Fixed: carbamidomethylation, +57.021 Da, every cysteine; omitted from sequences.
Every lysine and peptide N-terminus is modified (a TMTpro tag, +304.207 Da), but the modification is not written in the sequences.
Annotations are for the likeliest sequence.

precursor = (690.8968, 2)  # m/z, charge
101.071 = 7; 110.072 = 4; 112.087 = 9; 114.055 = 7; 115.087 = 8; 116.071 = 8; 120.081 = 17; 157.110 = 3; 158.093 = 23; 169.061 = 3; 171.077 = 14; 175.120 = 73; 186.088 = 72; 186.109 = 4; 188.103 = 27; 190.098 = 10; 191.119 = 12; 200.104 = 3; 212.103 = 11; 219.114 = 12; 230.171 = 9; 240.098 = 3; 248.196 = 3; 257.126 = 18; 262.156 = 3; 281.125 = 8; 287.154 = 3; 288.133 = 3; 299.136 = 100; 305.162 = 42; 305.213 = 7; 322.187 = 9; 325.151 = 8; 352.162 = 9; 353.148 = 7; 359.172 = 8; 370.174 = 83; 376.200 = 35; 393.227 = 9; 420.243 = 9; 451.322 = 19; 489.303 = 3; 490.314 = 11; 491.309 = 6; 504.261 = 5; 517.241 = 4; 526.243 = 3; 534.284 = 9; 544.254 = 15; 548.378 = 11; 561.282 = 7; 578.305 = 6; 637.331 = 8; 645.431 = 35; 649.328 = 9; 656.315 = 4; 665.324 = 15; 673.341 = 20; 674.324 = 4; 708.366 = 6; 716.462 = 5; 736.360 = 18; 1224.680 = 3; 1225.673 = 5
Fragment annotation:
y1 +K: 451.322
y2 +P: 548.378
y3 +P: 645.431
y4 +A: 716.462
b1 +D: 420.243
b2 +N: 534.284
b3 +M: 665.324
b4 +A: 736.360
a3: 637.331
a4: 708.366
tag ion: 305.213
What it could be:
#1 DNMAPPK | good
Mods: only the fixed ones
Monoisotopic mass: 1379.7728 Da
Share of listed intensity explained: 15%
Backbone bonds with an ion: 6 of 6
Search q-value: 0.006
Protein: Capping protein inhibiting regulator of actin like (Cracdl, E9Q3M9)
Organism: Mus musculus
Residues whose order the peaks leave open: none

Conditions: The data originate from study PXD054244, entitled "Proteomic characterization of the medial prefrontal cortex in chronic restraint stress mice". This sample is of Mus musculus origin. Sample conditions: material: medial prefrontal cortex. Digest: trypsin. Spectrometer: Orbitrap Fusion Lumos.